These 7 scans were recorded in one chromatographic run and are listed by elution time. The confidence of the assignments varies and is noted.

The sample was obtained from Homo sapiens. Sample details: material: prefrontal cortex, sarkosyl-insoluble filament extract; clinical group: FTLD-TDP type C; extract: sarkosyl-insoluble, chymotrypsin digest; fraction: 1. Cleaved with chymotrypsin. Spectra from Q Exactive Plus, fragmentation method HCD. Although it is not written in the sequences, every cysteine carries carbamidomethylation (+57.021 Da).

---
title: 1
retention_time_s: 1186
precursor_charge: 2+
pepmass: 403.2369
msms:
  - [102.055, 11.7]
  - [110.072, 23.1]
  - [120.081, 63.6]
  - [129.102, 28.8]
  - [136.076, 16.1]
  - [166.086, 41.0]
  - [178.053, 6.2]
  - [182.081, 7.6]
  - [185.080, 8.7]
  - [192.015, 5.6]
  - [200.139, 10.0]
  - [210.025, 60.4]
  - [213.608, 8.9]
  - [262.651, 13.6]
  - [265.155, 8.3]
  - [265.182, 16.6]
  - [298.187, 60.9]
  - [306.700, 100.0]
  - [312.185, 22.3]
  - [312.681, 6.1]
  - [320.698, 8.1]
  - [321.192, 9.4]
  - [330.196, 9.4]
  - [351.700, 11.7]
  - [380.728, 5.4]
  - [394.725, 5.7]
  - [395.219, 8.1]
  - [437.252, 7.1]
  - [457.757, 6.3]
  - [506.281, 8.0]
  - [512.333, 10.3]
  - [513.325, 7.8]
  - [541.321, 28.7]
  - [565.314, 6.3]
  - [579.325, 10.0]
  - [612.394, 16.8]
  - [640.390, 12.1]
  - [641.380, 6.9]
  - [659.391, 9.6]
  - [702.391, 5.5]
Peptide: not identified
Measured neutral mass: 804.459 Da

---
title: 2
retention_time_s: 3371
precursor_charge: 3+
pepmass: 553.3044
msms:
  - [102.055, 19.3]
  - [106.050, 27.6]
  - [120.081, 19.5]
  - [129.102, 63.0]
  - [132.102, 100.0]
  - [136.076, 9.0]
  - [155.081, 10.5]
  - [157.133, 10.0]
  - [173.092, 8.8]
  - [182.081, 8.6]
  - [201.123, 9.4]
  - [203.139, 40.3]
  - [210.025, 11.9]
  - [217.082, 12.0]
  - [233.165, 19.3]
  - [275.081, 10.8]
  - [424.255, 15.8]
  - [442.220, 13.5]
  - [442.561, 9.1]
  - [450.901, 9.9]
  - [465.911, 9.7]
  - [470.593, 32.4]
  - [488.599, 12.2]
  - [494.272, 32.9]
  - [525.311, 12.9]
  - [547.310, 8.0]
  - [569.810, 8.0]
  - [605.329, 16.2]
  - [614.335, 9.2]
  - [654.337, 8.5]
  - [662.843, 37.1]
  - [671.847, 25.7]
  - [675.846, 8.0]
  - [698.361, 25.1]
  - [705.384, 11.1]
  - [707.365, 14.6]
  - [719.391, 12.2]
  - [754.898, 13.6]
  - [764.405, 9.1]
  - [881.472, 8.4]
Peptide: EAKIKDVDEKADIAL, probable
Theoretical neutral mass: 1656.8934 Da | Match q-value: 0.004 | Measured neutral mass: 1656.891 Da
Fragment matches: y1 (132.10), y2 (203.14), b11^2 (614.34), b12^2 (671.85), b4-H2O (424.26), b8-H2O (881.47), b10-H2O^2 (569.81), b11-H2O^2 (605.33), b12-H2O^2 (662.84), b13-H2O^2 (719.39), b14-H2O^2 (754.90), a1 (102.06), a2 (173.09), parent-H2O^3 (547.31)

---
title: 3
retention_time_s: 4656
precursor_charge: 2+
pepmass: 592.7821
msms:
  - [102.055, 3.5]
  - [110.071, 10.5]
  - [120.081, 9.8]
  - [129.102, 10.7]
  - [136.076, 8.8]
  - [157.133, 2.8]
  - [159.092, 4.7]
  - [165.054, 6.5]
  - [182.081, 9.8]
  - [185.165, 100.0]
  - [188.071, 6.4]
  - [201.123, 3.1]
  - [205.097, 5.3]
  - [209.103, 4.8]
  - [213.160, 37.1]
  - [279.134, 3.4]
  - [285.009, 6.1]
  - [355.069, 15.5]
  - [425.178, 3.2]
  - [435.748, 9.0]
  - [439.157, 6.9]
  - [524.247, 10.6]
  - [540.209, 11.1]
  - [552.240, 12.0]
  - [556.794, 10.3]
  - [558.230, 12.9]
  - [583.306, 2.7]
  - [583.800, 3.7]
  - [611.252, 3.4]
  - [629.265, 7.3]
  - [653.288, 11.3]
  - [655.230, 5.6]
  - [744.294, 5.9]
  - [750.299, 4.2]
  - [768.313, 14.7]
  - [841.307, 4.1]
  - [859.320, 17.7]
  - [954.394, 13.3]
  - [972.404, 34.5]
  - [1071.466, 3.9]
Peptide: LVIDDAHTDW, confident
Theoretical neutral mass: 1183.5510 Da | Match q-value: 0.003 | Measured neutral mass: 1183.550 Da
Fragment matches: y1 (205.10), y4 (558.23), y5 (629.27), y6 (744.29), y7 (859.32), y8 (972.40), y9 (1071.47), b2 (213.16), y5-H2O (611.25), y7-H2O (841.31), y8-H2O (954.39), a2 (185.17), int AH (209.10), int DAHT (425.18), int DDAH (439.16), immonium H (110.07), immonium W (159.09)

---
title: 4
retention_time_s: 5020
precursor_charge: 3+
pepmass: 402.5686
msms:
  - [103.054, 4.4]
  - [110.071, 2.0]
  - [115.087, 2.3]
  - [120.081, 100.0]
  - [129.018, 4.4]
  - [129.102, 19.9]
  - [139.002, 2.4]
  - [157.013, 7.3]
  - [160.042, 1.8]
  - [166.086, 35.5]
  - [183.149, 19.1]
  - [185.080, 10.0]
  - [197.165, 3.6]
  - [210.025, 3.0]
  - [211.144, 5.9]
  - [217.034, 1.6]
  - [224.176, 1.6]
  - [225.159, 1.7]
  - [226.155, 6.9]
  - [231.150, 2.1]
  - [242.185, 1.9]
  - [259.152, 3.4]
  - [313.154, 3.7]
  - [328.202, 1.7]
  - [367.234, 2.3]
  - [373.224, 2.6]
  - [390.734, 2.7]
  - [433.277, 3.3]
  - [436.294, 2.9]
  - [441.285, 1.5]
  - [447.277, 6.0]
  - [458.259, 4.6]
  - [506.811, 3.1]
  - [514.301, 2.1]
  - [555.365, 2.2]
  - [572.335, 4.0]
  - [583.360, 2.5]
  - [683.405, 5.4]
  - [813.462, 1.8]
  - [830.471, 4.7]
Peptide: KLSEPKPIFF, confident
Theoretical neutral mass: 1204.6856 Da | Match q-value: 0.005 | Measured neutral mass: 1204.684 Da
Fragment matches: y1 (166.09), y2 (313.15), b2 (242.19), b4 (458.26), b6 (683.41), b7^2 (390.73), b8^2 (447.28), b2-H2O (224.18), b2-NH3 (225.16), int PI-CO (183.15), int PI (211.14), int PK (226.16), int PKPI (436.29), int PKPIF (583.36), immonium F (120.08)

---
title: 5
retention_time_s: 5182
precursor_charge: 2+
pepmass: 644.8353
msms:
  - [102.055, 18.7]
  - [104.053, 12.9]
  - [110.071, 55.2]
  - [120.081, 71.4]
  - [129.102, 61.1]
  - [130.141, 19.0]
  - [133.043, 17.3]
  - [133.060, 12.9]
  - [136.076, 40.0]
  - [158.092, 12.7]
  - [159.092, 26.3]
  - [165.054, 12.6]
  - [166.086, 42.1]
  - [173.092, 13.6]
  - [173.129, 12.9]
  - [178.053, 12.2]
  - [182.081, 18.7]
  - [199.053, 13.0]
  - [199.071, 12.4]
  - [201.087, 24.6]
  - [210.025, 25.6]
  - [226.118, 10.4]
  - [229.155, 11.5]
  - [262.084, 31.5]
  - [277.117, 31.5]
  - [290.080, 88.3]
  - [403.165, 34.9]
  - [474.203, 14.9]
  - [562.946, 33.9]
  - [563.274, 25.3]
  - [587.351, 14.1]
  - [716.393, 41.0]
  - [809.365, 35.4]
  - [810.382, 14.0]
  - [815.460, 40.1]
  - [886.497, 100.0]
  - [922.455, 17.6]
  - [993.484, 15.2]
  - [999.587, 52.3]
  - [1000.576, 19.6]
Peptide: CEIAVEEAVRL, probable
Theoretical neutral mass: 1287.6493 Da | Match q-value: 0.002 | Measured neutral mass: 1287.656 Da
Fragment matches: y5 (587.35), y6 (716.39), y7 (815.46), y8 (886.50), y9 (999.59), b2 (290.08), b3 (403.17), b4 (474.20), a1 (133.04), a2 (262.08), immonium E (102.06)

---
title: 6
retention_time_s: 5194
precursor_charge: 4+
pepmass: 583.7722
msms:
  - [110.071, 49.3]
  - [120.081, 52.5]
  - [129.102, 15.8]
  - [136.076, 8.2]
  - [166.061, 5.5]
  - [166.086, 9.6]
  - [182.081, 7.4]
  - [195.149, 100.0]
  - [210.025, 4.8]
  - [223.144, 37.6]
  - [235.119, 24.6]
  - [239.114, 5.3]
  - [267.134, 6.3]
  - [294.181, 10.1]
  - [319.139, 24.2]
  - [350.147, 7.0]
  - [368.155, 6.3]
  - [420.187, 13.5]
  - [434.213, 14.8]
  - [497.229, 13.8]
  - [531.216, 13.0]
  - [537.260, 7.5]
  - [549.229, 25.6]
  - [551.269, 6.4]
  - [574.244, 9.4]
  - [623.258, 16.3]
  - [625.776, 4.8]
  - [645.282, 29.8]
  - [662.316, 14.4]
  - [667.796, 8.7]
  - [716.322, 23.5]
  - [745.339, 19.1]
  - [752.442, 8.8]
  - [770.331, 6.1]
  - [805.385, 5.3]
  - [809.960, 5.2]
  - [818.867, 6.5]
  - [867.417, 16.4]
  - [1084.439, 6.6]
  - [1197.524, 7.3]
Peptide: unassigned
Measured neutral mass: 2331.060 Da

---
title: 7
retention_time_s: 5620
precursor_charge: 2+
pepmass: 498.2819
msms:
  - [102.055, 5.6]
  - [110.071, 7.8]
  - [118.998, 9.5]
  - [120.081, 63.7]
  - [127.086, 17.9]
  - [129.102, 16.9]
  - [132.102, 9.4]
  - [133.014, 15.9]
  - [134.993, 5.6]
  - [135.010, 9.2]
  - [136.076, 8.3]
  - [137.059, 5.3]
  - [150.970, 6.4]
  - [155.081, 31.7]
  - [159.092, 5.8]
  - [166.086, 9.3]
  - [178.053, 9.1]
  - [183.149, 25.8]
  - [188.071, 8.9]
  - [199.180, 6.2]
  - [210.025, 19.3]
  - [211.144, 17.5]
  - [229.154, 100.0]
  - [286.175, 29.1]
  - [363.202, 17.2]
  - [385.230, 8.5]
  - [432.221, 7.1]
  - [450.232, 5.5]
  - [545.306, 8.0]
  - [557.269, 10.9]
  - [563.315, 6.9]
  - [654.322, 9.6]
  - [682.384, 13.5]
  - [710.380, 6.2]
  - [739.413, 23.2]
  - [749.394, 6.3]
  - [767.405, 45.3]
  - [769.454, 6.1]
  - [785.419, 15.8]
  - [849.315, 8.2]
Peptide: LPPPASFGPL, probable
Theoretical neutral mass: 994.5488 Da | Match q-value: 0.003 | Measured neutral mass: 994.549 Da
Fragment matches: y1 (132.10), y2 (229.15), y3 (286.18), y8 (785.42), b2 (211.14), b6 (563.32), b7 (710.38), b8 (767.41), b6-H2O (545.31), b8-H2O (749.39), a2 (183.15), a8 (739.41), int GP-CO (127.09), int GP (155.08), int PPPA (363.20), int PPPAS (450.23), int PPASFG (557.27), immonium F (120.08)